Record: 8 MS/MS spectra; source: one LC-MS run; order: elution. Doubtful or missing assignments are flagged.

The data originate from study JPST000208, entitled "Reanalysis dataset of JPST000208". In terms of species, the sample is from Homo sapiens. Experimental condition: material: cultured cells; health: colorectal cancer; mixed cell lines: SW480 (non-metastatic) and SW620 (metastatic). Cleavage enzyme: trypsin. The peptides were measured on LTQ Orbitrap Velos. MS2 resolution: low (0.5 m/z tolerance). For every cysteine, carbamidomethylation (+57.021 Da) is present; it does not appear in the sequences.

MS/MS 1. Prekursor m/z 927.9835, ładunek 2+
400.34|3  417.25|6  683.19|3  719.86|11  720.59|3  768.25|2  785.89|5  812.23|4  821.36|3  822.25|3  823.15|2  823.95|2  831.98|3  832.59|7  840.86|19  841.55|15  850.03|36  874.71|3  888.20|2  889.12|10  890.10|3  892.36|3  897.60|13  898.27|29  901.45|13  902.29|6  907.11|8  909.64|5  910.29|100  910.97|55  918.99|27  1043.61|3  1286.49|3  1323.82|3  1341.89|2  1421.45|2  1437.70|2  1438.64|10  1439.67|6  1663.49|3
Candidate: VSRPENEQLRNDNKR, fairly confident, 90%
Explained intensity: 25%
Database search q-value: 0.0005
Peak labels: y3 = 417.25, y8 = 1043.61, y10 = 1286.49, b6 = 683.19, b7 = 812.23, b11 = 1323.82, b12 = 1438.64, b12++ = 719.86, b14++ = 840.86, y3-NH3 = 400.34, y7-H2O = 897.60, p-H2O++ = 918.99, b12 M+1 = 1439.67

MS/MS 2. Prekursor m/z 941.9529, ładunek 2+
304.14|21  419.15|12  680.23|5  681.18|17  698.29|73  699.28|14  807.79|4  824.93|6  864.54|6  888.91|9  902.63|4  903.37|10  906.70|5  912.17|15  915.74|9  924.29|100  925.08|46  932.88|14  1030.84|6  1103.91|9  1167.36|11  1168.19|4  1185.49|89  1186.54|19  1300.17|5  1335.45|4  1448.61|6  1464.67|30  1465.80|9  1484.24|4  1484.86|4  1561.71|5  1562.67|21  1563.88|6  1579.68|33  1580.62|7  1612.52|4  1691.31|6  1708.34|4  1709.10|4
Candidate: NRKPSDSVHITNDDER, fairly confident, 90%
Explained intensity: 56%
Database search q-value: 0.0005
Peak labels: y2 = 304.14, y3 = 419.15, y10 = 1185.49, b6 = 698.29, b13 = 1464.67, b14 = 1579.68, b6-H2O = 680.23, b6-NH3 = 681.18, b14-H2O = 1561.71, b14-NH3 = 1562.67, p-H2O++ = 932.88, b6 M+1 = 699.28, y10 M+1 = 1186.54, b13 M+1 = 1465.80, b14 M+1 = 1580.62

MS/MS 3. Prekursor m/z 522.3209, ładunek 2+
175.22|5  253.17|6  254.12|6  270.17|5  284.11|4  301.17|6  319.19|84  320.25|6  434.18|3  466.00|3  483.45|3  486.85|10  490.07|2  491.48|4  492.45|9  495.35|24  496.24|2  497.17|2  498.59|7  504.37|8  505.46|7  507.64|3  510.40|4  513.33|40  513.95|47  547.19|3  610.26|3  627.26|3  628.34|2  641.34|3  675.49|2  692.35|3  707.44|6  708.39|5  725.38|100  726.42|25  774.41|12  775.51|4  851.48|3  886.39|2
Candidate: IRVKLDGSR, confident, 99%
Explained intensity: 64%
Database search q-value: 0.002
Peak labels: y1 = 175.22, y3 = 319.19, y4 = 434.18, y5 = 547.19, y6 = 675.49, y7 = 774.41, b2 = 270.17, b6 = 725.38, y3-H2O = 301.17, b2-NH3 = 253.17, b6-H2O = 707.44, b8-H2O = 851.48, p-H2O++ = 513.33, b6 M+1 = 726.42, y7 M+1 = 775.51

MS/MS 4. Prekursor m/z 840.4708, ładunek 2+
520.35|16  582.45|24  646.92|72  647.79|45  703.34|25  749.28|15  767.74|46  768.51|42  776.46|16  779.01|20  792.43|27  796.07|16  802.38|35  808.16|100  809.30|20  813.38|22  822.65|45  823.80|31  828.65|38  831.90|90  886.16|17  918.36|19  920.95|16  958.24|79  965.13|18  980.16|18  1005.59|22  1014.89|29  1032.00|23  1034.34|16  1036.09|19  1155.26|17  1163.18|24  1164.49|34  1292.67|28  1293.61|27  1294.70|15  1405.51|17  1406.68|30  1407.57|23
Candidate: RILHCLGLAEEIQK, fairly confident, 90%
Explained intensity: 30%
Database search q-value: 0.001
Peak labels: b4 = 520.35, b10++ = 582.45, b11 = 1292.67, b11++ = 646.92, b12++ = 703.34, b13++ = 767.74, y7-NH3 = 813.38, b6-NH3 = 776.46, p-H2O++ = 831.90, b11 M+1 = 1293.61

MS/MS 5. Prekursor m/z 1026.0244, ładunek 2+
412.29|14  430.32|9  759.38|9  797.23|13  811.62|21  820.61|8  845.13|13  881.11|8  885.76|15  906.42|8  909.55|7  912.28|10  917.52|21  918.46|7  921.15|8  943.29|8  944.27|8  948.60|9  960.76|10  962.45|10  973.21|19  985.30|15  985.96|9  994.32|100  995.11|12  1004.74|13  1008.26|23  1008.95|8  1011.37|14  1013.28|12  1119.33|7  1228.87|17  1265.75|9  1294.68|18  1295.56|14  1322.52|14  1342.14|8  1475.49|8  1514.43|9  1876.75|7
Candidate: NRHEIAVM[Oxidation]LLEGGANPDAK, fairly confident, 90%
Explained intensity: 20%
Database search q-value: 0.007
Peak labels: y4 = 430.32, b7 = 820.61, b11 = 1322.52, b15++ = 811.62, b17++ = 917.52, y4-H2O = 412.29, a11 = 1294.68, a18 = 1876.75

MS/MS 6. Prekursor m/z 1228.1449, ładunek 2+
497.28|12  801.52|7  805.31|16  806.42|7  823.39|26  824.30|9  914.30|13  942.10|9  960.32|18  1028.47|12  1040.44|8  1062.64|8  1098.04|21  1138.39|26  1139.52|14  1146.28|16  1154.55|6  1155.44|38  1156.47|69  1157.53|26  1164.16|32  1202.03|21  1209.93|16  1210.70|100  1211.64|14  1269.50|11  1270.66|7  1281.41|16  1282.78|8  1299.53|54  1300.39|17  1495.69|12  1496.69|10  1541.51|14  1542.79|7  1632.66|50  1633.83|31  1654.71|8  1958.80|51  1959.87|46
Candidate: AIEMLGGELGSKIPVHPNDHVNK, fairly confident, 90%
Explained intensity: 73%
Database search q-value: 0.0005
Peak labels: y4 = 497.28, y7 = 823.39, y8 = 960.32, y10 = 1156.47, y11 = 1269.50, y14 = 1541.51, y15 = 1654.71, b8 = 801.52, b9 = 914.30, b13 = 1299.53, b15 = 1495.69, b16 = 1632.66, b19 = 1958.80, b21++ = 1098.04, b22++ = 1155.44, y7-H2O = 805.31, y10-H2O = 1138.39, y20-H2O++ = 1062.64, b11-H2O = 1040.44, b13-H2O = 1281.41, y7-H2O M+1 = 806.42, y7 M+1 = 824.30, y10-H2O M+1 = 1139.52, y10 M+1 = 1157.53, y11 M+1 = 1270.66, b13 M+1 = 1300.39, b15 M+1 = 1496.69, b16 M+1 = 1633.83, b19 M+1 = 1959.87

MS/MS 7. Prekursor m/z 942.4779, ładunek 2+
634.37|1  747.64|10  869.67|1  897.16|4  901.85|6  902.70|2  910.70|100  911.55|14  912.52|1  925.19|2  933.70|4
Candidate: M[Oxidation]KDREALFNEFVAAAR, tentative, 60%
Peak labels: y6 = 634.37, y13++ or b6 = 747.64, p-H2O++ = 933.70

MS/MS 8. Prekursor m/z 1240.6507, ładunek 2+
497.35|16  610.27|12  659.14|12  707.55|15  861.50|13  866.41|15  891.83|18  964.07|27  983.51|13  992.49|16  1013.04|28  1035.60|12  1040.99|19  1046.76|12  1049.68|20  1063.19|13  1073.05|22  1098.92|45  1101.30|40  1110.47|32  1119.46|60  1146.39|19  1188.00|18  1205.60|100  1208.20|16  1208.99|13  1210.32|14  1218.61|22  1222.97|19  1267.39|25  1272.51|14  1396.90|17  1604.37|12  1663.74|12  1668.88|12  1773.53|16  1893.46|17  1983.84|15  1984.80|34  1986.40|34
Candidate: HFPDPLASSEKENTQPFVVLPK, fairly confident, 90%
Explained intensity: 20%
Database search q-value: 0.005
Peak labels: y20++ = 1098.92, b4 = 497.35, b6 = 707.55, b18++ = 1013.04, b20++ = 1119.46, b15-H2O = 1663.74